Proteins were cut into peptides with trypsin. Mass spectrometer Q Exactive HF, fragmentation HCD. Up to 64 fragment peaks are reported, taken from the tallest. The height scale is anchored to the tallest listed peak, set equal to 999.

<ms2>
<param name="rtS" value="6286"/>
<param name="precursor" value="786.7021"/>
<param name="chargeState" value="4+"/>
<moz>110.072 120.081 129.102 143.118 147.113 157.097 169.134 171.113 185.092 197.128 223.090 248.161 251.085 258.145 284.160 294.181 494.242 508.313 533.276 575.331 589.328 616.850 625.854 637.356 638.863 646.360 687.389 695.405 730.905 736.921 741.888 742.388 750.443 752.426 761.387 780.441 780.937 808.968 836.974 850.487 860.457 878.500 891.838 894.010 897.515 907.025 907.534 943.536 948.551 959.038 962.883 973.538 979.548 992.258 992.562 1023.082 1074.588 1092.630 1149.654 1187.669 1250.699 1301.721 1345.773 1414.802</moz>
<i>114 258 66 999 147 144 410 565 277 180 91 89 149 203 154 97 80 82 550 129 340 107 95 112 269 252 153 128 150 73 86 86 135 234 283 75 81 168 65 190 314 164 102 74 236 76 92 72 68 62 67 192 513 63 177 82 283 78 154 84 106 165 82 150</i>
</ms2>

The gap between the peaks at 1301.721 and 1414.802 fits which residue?
Peak-to-peak difference 113.081; matches leucine or isoleucine (L/I), residue mass 113.084.

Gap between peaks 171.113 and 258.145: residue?
The spacing of 87.032 matches serine (S), whose residue mass is 87.032.

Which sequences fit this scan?
GISPVPINLRVYSPHVLNLTLVDLPGMTK [99%]

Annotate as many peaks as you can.
143.118: a2, 171.113: b2, 533.276: y5, 169.134: internal-PV-CO, 860.457: y8, 761.387: y7, 1074.588: y10, 185.092: internal-SP, 646.360: y6, 897.515: y24 3+, 258.145: b3, 973.538: y9, 197.128: internal-PV, 1301.721: y12, 284.160: internal-SPV, 1414.802: y13, 147.113: y1, 157.097: internal-SP-CO, 110.072: imm(H), 294.181: internal-PVP, 248.161: y2, 1187.669: y11, 962.883: y26 3+, 129.102: y1-H2O

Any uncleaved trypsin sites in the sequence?
Cleavage was missed after R10, for a total of 1.

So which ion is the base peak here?
mz=143.118; ion=a2; description=the first 2 residues (GI), charge 1+, minus CO

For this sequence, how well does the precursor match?
The calculated m/z is 786.6967, so the error is +6.9 ppm.

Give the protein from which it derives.
Dynamin-1 (Dnm1, P39053), residues 114 to 142.